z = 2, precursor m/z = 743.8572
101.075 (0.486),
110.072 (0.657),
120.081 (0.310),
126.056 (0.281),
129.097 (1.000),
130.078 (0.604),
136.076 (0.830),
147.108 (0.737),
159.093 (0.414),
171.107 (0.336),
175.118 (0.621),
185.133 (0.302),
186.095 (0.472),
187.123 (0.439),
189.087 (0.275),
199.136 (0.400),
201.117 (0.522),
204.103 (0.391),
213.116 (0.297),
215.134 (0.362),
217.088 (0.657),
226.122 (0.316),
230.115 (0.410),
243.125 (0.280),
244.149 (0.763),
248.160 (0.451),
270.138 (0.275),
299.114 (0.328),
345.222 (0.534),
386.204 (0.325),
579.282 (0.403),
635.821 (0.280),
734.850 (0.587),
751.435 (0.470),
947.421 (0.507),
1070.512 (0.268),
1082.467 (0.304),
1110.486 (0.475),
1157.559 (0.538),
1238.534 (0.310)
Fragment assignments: {"imm(H)": 110.072, "y1": 175.118, "a2": 189.087, "y3": 345.222, "y11++": 579.282, "y12++": 635.821, "p-H2O++": 734.850, "y10": 1070.512, "y11": 1157.559}
Assignment: SEISGSEHTVDGIR
Probability correct: 70%
Precursor neutral mass: 1485.700 Da

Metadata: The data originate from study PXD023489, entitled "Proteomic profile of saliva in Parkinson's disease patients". Sample: Homo sapiens. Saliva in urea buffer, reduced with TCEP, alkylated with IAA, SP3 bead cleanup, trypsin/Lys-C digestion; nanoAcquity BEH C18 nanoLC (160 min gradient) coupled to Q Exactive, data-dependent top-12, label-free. The sample: material: saliva. Proteins were subjected to digestion with trypsin. Note that the instrument was Q Exactive.